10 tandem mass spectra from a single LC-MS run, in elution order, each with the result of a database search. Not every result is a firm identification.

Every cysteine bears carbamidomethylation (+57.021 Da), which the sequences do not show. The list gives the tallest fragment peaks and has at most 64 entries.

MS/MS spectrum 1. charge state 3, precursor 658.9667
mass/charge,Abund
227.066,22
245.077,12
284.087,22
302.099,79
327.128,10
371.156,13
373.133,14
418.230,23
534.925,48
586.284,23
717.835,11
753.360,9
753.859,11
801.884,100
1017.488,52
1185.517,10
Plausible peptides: {"(+42.01)-SDGAPASDSKPGSSEAAPSSK": "about even"}
Measured neutral mass: 1973.878 Da
Peaks accounted for: 801.88 is y(17)++, 302.10 is b(3)+, 1017.49 is y(11)+, 586.28 is internal PASDSK, 418.23 is y(4)+, 227.07 is b(2)-H2O+, 284.09 is b(3)-H2O+, 373.13 is b(4)+, 371.16 is internal PASD, 245.08 is b(2)+, 753.86 is y(16)++ 13C, 717.84 is y(15)++, 753.36 is y(16)++

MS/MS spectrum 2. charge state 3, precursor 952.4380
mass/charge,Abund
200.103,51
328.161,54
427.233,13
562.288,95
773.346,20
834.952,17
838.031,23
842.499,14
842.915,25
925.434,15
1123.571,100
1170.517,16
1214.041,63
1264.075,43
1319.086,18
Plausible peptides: {"AQQVAEQQSQQECGGTPPASQSPFHR as its M+2 isotope": "about even"}
Measured neutral mass: 2854.292 Da (M+2 peak)
Peaks accounted for: 1123.57 is y(10)+, 562.29 is y(10)++, 1214.04 is y(22)++, 328.16 is b(3)+, 200.10 is b(2)+, 1319.09 is y(24)-NH3++, 427.23 is b(4)+

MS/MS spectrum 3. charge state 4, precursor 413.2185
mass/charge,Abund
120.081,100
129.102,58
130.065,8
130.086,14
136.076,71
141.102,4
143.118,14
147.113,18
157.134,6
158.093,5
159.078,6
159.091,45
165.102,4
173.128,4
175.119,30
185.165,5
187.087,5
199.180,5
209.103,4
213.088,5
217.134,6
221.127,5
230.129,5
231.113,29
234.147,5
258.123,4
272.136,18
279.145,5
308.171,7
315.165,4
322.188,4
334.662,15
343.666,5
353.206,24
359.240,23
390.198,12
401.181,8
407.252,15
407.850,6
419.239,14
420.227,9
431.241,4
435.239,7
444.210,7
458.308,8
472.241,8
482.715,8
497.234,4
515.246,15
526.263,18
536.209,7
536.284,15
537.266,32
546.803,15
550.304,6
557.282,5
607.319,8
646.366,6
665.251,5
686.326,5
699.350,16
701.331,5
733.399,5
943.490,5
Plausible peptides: {"VAHVEVAPFYTCKK as its M+1 isotope": "highly likely"}
Calculated monoisotopic mass: 1647.8443 Da
Bonds covered: 6 of 13
Measured neutral mass: 1648.845 Da (M+1 peak)
Peaks accounted for: 120.08 is immonium F, 136.08 is immonium Y, 129.10 is y(1)-H2O+, 147.11 is y(1)+, 699.35 is y(5)+, 536.28 is b(5)+, 130.09 is y(1)-NH3+, 143.12 is a(2)+, 472.24 is y(7)++, 435.24 is y(3)+, 308.17 is b(3)+, 315.17 is y(7)+++

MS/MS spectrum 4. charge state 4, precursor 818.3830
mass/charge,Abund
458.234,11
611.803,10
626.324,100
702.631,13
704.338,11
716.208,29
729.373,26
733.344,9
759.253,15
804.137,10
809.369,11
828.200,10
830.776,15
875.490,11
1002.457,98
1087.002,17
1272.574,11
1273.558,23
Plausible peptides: {"AAREPEEPSQDAPRDPAGEPAGGEEVPAPADR as its M+2 isotope": "about even"}
Measured neutral mass: 3269.503 Da (M+2 peak)
Peaks accounted for: 626.32 is y(6)+, 1002.46 is b(19)++, 1272.57 is b(25)++, 458.23 is y(4)+

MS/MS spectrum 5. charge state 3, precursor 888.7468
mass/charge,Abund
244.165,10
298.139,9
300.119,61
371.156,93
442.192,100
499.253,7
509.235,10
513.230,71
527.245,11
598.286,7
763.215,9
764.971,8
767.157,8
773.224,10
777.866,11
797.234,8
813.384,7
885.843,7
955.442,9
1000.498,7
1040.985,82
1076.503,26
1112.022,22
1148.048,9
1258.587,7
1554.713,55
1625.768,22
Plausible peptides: {"(+27.99)-AAEAAAAPAESAAPAAGEEPSKEEGEPK": "about even"}
Measured neutral mass: 2663.219 Da
Peaks accounted for: 442.19 is b(5)+, 371.16 is b(4)+, 1040.99 is y(21)++, 513.23 is b(6)+, 300.12 is b(3)+, 1554.71 is y(15)+, 1076.50 is y(22)++, 1112.02 is y(23)++, 1625.77 is y(16)+, 527.25 is internal PAESAA, 777.87 is y(15)++, 244.17 is y(2)+, 298.14 is internal PAE, 1000.50 is y(9)+, 813.38 is y(16)++, 1258.59 is y(11)+

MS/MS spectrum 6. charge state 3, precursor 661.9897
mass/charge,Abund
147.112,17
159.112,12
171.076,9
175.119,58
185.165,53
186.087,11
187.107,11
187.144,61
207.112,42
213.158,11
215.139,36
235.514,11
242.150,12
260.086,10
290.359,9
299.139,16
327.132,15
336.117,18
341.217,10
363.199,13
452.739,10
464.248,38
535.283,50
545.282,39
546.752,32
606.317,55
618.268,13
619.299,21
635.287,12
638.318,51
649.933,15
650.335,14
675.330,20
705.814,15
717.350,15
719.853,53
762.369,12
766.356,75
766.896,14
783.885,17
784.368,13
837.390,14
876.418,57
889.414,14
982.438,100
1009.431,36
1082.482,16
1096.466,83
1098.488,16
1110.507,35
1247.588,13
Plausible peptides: {"TLTSSGQVISGDACAATSTR as its M+1 isotope": "almost certain"}
Calculated monoisotopic mass: 1981.9375 Da
Bonds covered: 11 of 19
Measured neutral mass: 1982.947 Da (M+1 peak)
Peaks accounted for: 1096.47 is y(11)+, 766.36 is y(7)+, 187.14 is a(2)+, 175.12 is y(1)+, 606.32 is y(6)+, 535.28 is y(5)+, 464.25 is y(4)+, 215.14 is b(2)+, 1009.43 is y(10)+, 675.33 is b(7)+, 837.39 is y(8)+, 363.20 is y(3)+, 260.09 is internal SGD, 341.22 is internal QVI

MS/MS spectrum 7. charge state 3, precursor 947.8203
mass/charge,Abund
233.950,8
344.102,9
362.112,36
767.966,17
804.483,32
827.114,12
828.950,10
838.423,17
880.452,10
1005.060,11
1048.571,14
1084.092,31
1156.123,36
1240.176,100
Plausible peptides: {"NSCPAGSASSTTNAPGRPSALTLVPITGR as its M+1 isotope": "about even"}
Measured neutral mass: 2840.439 Da (M+1 peak)
Peaks accounted for: 1240.18 is y(26)++, 1156.12 is y(24)++, 362.11 is b(3)+, 1084.09 is y(22)++, 767.97 is y(15)++, 1048.57 is y(21)++, 827.11 is y(26)+++, 1005.06 is y(20)++, 880.45 is y(27)+++, 344.10 is b(3)-H2O+

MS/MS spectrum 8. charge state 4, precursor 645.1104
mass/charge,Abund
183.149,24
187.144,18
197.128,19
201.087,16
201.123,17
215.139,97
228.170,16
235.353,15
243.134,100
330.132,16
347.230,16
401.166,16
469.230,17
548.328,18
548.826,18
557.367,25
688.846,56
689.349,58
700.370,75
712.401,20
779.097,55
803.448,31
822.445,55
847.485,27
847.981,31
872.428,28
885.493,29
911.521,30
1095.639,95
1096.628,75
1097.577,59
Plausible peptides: {"IEAEEAIKGLN(+0.98)GQKPLGAAEPITVK": "more likely than not"}
Measured neutral mass: 2576.412 Da
Peaks accounted for: 243.13 is b(2)+, 215.14 is a(2)+, 1095.64 is y(11)+, 779.10 is y(23)+++, 847.98 is y(17)++ 13C, 911.52 is y(18)++, 885.49 is y(9)+, 847.49 is y(17)++, 557.37 is y(5)+, 712.40 is y(21)+++, 548.83 is y(11)++ 13C, 548.33 is y(11)++, 201.12 is internal TV, 401.17 is internal AEEA, 330.13 is internal EAE, 347.23 is y(3)+, 201.09 is internal EA, 228.17 is y(2)-H2O+

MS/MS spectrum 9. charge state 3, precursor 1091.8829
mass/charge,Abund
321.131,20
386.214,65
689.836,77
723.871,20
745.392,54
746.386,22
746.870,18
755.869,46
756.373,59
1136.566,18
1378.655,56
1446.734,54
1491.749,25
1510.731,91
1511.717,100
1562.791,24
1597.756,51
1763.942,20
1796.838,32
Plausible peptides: {"AITSAQGEHQINQIALSPSGTM(+15.99)LYAASGNAVR as its M+1 isotope": "about even"}
Measured neutral mass: 3272.627 Da (M+1 peak)
Peaks accounted for: 1510.73 is y(15)+, 689.84 is b(13)++, 756.37 is y(15)++ 13C, 1378.66 is b(13)+, 745.39 is y(8)+, 1446.73 is y(15)-CH4SO+, 1597.76 is y(16)+, 755.87 is y(15)++, 1491.75 is b(14)+, 1562.79 is b(15)+, 746.39 is b(14)++, 723.87 is y(15)-CH4SO++, 1136.57 is b(11)+, 746.87 is y(15)-H2O++

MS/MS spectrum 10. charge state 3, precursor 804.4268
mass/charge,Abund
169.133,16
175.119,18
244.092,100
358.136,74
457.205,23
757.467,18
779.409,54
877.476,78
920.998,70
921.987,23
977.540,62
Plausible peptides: {"DQNVLSPVNCWNLLLNQVKR as its M+1 isotope": "highly likely"}
Calculated monoisotopic mass: 2409.2587 Da
Bonds covered: 8 of 19
Measured neutral mass: 2410.259 Da (M+1 peak)
Peaks accounted for: 244.09 is b(2)+, 877.48 is y(14)++, 358.14 is b(3)+, 921.00 is y(15)++, 977.54 is y(16)++, 779.41 is y(12)++, 457.21 is b(4)+, 175.12 is y(1)+, 757.47 is y(6)+

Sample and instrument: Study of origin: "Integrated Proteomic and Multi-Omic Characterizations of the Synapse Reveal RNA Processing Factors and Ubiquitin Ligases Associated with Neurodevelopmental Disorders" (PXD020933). The study covers Homo sapiens and Mus musculus. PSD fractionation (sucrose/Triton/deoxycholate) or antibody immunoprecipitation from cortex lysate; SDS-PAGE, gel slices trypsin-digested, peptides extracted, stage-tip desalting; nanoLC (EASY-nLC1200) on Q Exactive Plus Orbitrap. The sample: material: fetal cortex; time: third trimester; extract: postsynaptic density fraction. The proteins were cleaved with trypsin. Fragmentation method: HCD.